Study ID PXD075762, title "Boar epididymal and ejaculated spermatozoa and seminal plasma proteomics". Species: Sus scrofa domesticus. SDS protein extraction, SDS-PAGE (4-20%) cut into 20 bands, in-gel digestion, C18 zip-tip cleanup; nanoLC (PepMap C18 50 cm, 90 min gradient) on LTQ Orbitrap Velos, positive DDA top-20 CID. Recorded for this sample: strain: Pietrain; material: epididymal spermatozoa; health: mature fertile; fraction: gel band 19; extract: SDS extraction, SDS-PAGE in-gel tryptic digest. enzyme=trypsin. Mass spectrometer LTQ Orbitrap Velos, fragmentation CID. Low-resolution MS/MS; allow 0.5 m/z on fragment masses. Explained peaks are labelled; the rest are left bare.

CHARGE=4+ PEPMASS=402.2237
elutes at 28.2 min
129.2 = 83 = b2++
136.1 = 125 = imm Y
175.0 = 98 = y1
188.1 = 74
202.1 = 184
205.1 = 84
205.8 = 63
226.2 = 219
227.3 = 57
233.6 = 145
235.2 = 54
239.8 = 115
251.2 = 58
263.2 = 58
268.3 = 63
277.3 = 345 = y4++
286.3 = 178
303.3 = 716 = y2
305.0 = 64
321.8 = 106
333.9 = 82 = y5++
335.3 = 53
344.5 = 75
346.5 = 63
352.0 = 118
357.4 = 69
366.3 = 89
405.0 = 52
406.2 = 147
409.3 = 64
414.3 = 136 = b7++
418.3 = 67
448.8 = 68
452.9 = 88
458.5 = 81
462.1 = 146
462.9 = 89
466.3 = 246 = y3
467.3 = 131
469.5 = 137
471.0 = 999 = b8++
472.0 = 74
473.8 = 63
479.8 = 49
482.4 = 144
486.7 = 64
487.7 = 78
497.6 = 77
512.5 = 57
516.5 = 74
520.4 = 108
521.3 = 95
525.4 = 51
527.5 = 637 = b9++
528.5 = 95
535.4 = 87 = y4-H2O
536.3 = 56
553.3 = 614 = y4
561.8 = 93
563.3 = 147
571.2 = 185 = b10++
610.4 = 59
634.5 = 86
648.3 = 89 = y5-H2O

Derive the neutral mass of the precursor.
1604.866 Da, calculated as (m/z − 1.00728) × 4.

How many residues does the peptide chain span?
It contains 13 residues.

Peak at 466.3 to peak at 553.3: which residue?
The gap amounts to 87.0; the matching residue is serine (S) at residue mass 87.0.

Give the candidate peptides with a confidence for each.
KQERPTSLLSYQR
Certainty: 99%

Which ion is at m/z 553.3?
What appears at m/z 553.3 is y4, namely the last 4 residues (SYQR), charge 1+.